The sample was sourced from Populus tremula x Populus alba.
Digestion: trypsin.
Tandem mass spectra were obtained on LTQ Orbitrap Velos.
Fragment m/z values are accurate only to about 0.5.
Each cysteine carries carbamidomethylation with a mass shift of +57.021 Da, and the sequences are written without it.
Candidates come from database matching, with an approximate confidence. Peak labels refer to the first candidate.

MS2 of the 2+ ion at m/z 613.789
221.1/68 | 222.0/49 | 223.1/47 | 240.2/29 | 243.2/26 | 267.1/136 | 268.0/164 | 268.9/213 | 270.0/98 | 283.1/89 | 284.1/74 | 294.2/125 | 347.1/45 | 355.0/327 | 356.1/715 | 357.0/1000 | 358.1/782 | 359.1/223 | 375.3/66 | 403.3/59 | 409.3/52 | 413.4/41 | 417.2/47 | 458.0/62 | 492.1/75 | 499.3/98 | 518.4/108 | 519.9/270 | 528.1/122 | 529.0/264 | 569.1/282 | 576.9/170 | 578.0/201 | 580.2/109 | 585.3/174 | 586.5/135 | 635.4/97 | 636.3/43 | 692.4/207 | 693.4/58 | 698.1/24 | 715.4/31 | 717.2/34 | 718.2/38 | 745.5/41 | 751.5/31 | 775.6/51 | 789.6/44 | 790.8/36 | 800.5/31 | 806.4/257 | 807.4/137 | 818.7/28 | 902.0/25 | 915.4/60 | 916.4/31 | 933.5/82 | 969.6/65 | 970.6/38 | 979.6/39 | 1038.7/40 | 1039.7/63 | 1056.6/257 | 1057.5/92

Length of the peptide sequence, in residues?
Peptide length = 11 residues.

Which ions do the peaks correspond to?
m/z 294.2: y2 +FK
m/z 409.3: y3 +D
m/z 635.4: y5 +PE
m/z 692.4: y6 +G
m/z 806.4: y7 +N
m/z 969.6: y8 +Y
m/z 1056.6: y9 +S
m/z 529.0: y9(2+)
m/z 933.5: b9
m/z 519.9: y9-H2O(2+)
m/z 240.2: b3-H2O
m/z 403.3: b4-H2O
m/z 518.4: b5-NH3
m/z 800.5: b8-H2O
m/z 915.4: b9-H2O
m/z 636.3: y5 13C
m/z 693.4: y6 13C
m/z 807.4: y7 13C
m/z 970.6: y8 13C
m/z 1057.5: y9 13C

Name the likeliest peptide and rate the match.
* VASYNGPEDFK (confidence 0.99)

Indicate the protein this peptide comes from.
Rhodanese domain-containing protein (POPTR_013G128300, A0A2K1Y503, Populus trichocarpa), residues 579 to 589; it is shared, with other genes numbering 4.

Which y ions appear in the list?
y2, y3, y5, y6, y7, y8 and y9.

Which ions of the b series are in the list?
b9.

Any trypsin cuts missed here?
No.